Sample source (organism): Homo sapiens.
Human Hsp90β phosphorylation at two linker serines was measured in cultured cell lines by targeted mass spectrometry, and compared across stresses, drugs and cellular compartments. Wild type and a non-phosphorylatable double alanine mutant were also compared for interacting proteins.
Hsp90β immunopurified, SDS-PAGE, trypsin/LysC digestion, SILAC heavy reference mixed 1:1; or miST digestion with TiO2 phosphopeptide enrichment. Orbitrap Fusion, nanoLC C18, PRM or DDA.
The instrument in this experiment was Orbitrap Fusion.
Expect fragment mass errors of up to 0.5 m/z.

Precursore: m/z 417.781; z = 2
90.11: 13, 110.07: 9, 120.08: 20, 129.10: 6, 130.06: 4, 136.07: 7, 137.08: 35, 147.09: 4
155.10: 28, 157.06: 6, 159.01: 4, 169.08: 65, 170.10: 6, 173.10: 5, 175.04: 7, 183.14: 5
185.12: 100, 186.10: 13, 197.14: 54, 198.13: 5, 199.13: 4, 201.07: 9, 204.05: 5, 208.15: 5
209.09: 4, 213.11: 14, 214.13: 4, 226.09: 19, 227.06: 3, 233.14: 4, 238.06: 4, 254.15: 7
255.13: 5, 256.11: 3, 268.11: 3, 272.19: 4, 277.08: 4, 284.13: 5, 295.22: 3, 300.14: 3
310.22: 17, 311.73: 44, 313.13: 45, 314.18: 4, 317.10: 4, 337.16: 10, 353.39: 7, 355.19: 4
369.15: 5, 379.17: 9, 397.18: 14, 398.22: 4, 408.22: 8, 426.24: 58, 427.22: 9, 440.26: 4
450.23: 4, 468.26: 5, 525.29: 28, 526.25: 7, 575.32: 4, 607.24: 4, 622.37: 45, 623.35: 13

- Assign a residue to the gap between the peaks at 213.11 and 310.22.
  The observed gap, 97.11, agrees with the residue mass of proline (P), 97.05.

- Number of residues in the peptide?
  The peptide has 8 residues.

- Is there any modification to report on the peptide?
  Yes, a heavy SILAC label on K8.

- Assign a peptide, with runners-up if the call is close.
  LVPVLSAK[Label:13C(6)15N(2)]
Reliability: near certain, 99%

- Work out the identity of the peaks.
  137.08 [y1-H2O], 155.10 [y1], 185.12 [a2], 208.15 [y2-H2O], 213.11 [b2], 226.09 [y2], 310.22 [b3], 311.73 [y6²⁺], 313.13 [y3], 408.22 [y4-H2O], 426.24 [y4], 427.22 [y4 isotope], 525.29 [y5], 526.25 [y5 isotope], 622.37 [y6], 623.35 [y6 isotope]

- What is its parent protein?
  Transaldolase (TALDO1, P37837), residues 270 to 277.

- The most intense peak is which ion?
  m/z 185.12, ion a2, the first 2 residues (LV), charge 1+, minus CO.

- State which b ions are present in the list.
  b2 and b3.